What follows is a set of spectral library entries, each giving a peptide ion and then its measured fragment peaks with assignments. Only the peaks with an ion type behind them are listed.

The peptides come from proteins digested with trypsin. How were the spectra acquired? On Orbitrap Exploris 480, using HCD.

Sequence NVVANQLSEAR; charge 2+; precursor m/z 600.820
143.118 4 VA-28 internal
171.115 6 VA internal
175.120 42 y1
186.125 100 a2
214.120 56 b2
246.158 8 y2
295.179 3 b3-18
313.189 22 b3
375.201 3 y3
384.227 3 b4
462.234 15 y4
485.759 3 y9-17^2
557.306 4 y5-18
575.317 18 y5
592.313 10 parent-17^2
686.356 3 y6-17
703.381 11 y6
800.399 6 y7-17
817.421 35 y7
871.438 8 y8-17
888.461 99 y8
987.526 86 y9
Assignment confidence: 0.90

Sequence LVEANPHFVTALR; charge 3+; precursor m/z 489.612
110.071 7 imm. H
120.082 4 imm. F
157.135 6 AL-28 internal
173.093 4 TA internal
175.120 15 y1
183.078 5 EA-18 internal
185.130 7 AL internal
185.166 100 a2
201.088 7 EA internal
201.125 6 VT internal
207.125 7 PH-28 internal
213.161 24 b2
229.118 8 VE internal
235.120 18 PH internal
297.123 8 EAN-18 internal
300.157 4 VEA internal
315.130 5 EAN internal
422.248 42 y7^2
460.293 13 y4
461.770 5 y8-18^2
470.774 70 y8^2
518.791 4 y9-18^2
519.287 5 y9-17^2
527.796 10 y9^2
559.359 29 y5
563.316 19 y10^2
618.831 45 y11-18^2
627.836 61 y11^2
668.861 6 y12-17^2
677.368 19 y12^2
706.428 58 y6
843.487 20 y7
940.541 50 y8
1054.594 4 y9
Assignment confidence: 0.99